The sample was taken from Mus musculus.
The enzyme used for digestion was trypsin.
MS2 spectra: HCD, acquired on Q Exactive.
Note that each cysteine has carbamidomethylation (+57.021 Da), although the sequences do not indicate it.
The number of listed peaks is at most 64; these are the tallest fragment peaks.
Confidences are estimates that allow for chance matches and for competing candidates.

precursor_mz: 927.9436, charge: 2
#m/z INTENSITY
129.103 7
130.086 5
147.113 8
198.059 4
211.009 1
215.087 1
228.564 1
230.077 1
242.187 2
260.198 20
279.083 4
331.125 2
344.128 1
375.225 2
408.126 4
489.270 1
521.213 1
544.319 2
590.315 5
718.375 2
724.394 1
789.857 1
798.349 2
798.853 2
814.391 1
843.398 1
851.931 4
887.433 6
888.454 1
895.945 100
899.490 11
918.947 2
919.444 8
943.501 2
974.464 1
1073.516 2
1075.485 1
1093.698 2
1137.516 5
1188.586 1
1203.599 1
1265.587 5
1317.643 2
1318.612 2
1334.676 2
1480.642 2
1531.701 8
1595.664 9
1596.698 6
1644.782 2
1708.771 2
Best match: M(+15.99)MEIMTREVQTNDLK (prob. 55%); MM(+15.99)EIMTREVQTNDLK (prob. 45%)
Ions assigned, taking the likeliest candidate:
147.11,y1+
260.20,y2+
375.23,y3+
489.27,y4+
590.32,y5+
718.38,y6+
1334.68,y11+
279.08,b2+
408.13,b3+
521.21,b4+
1137.52,b9+
1265.59,b10+
798.35,b13++
1708.77,b14+
129.10,y1-H2O+
130.09,y1-NH3+
242.19,y2-H2O+
1317.64,y11-NH3+
215.09,b2-CH4SO+
344.13,b3-CH4SO+
1073.52,b9-CH4SO+
1531.70,b13-CH4SO+
1644.78,b14-CH4SO+
895.95,parent-CH4SO++
918.95,parent-H2O++
331.13,TND internal
798.85,b13++ iso1